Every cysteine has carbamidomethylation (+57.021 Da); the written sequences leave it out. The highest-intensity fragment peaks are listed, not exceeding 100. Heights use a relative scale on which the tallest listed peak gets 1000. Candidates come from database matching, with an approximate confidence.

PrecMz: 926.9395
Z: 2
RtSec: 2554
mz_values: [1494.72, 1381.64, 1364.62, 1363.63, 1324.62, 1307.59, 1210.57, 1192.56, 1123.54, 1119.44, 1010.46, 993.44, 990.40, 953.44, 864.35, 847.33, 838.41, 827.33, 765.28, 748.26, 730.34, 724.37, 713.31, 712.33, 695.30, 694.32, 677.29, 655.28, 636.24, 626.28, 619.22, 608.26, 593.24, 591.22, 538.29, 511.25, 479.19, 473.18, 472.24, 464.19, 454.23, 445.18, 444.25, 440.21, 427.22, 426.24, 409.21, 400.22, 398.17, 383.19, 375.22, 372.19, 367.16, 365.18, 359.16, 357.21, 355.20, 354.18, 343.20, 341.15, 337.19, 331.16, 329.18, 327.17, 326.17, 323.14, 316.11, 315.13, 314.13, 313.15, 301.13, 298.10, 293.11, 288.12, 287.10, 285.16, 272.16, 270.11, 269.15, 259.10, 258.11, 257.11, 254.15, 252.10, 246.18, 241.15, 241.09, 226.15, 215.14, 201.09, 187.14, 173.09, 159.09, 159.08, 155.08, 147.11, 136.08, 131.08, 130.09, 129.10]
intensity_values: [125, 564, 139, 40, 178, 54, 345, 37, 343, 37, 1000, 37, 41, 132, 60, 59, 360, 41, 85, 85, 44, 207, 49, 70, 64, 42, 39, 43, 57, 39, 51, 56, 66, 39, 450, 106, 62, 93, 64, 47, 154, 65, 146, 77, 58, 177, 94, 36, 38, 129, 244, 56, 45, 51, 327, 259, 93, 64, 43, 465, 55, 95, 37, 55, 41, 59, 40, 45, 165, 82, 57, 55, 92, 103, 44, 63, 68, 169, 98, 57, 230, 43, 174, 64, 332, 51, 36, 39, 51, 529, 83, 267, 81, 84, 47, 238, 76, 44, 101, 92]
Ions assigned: 147.11 = y1, 246.18 = y2, 375.22 = y3, 538.29 = y4, 724.37 = y5, 838.41 = y6, 953.44 = y7, 1010.46 = y8, 1123.54 = y9, 1210.57 = y10, 1324.62 = y11, 1381.64 = y12, 1494.72 = y13, 201.09 = b2, 258.11 = b3, 359.16 = b4, 472.24 = b5, 730.34 = b8, 129.10 = y1-H2O, 130.09 = y1-NH3, 357.21 = y3-H2O, 993.44 = y8-NH3, 1192.56 = y10-H2O, 1307.59 = y11-NH3, 1363.63 = y12-H2O, 1364.62 = y12-NH3, 341.15 = b4-H2O, 454.23 = b5-H2O, 511.25 = b6-H2O, 626.28 = b7-NH3, 712.33 = b8-H2O, 713.31 = b8-NH3, 173.09 = a2, 331.16 = a4, 444.25 = a5, 131.08 = GT-CO internal, 159.08 = GT internal, 187.14 = TL-CO internal, 215.14 = TL internal, 241.09 = GNS-H2O internal, 254.15 = GTL-H2O internal, 259.10 = GNS internal, 270.11 = EGT-H2O internal, 272.16 = GTL internal, 285.16 = LGN internal, 287.10 = GDN internal, 288.12 = EGT internal, 293.11 = YE internal, 301.13 = NW internal, 329.18 = GTLG internal, 372.19 = LGNS internal, 464.19 = NWY internal, 473.18 = GDNW internal, 479.19 = WYE internal, 593.24 = NWYE internal, 136.08 = imm(Y), 159.09 = imm(W)
Best hit: AEGTLGNSIGDNWYEVK - confident, 99%
Chemical formula: C81H121N21O29
Monoisotopic mass: 1851.8639 Da
Precursor error: +0.3 ppm
Neutral mass: 1851.864 Da

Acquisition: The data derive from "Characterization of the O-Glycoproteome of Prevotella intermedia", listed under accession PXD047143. The sample was obtained from Prevotella intermedia ATCC 25611 = DSM 20706. Sample conditions: strain: ATCC 25611. Proteolytic enzyme: trypsin. Acquisition instrument: Orbitrap Fusion Lumos.